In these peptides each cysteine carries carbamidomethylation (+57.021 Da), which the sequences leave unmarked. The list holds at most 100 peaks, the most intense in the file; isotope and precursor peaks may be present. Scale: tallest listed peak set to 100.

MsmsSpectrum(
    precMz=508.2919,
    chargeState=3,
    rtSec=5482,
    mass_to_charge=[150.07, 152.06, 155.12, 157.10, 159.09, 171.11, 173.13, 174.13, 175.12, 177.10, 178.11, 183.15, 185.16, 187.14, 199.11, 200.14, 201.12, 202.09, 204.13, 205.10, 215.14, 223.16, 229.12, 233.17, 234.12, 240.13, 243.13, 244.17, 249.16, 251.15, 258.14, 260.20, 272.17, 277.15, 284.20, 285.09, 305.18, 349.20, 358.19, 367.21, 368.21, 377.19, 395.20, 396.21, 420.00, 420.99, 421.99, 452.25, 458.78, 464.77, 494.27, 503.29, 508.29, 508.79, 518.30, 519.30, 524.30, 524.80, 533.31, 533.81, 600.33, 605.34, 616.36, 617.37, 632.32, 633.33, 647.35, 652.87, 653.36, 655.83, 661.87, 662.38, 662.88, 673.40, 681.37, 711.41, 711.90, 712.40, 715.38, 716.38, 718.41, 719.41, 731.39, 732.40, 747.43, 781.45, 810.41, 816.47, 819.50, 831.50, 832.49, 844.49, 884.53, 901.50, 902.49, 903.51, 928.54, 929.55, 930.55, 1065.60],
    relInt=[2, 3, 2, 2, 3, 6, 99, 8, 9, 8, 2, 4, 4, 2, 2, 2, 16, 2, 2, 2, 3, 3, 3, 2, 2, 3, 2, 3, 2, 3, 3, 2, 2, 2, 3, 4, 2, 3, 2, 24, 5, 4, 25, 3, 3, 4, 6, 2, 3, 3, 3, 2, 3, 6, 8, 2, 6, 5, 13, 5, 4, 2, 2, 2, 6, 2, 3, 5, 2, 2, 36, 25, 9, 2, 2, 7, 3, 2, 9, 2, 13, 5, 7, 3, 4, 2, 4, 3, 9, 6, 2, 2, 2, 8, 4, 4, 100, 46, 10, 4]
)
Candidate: TVGSLHPITVTLER [0.99]
PTMs: none
Molecular formula: C67H115N19O21
Monoisotopic mass: 1521.8515 Da
Precursor mass error: +1.6 ppm
Bond coverage: 10 of 13
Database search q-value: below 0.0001
Protein: Phenylalanine--tRNA ligase alpha subunit (pheS, O67087)
Protein positions: 101-114
Protein's organism: Aquifex aeolicus
Interpreted peaks:
928.54: y8+
173.13: a2+
929.55: y8+ iso1
661.87: y12++
395.20: GSLH internal
662.38: y12++ iso1
201.12: b2+
718.41: y6+
533.31: y9++
930.55: y8+ iso2
662.88: y12++ iso2
175.12: y1+
518.30: y4+
174.13: a2+ iso1
711.41: y13++
524.30: y9-H2O++
831.50: y7+
533.81: y9++ iso1
719.41: y6+ iso1
652.87: y12-H2O++
524.80: y9-H2O++ iso1
1065.60: y9+
600.33: y5-NH3+
396.21: GSLH internal iso1
464.77: y8++
240.13: b3-H2O+
258.14: b3+
223.16: LH-CO internal
251.15: LH internal
215.14: IT internal
519.30: y4+ iso1
832.49: y7+ iso1
617.37: y5+
157.10: VG internal
187.14: IT-CO internal
503.29: b10++
243.13: LE internal

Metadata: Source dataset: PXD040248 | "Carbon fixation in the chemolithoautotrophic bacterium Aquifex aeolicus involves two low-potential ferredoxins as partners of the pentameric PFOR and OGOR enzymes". Taxonomy: Aquifex aeolicus. The sample: strain: VF5; material: cells; medium: SME mineral medium with thiosulfate under H2/CO2; time: late exponential phase; extract: total protein extract (5% SDS), S-Trap digestion. Cleavage enzyme: trypsin. Acquired on Q Exactive with HCD.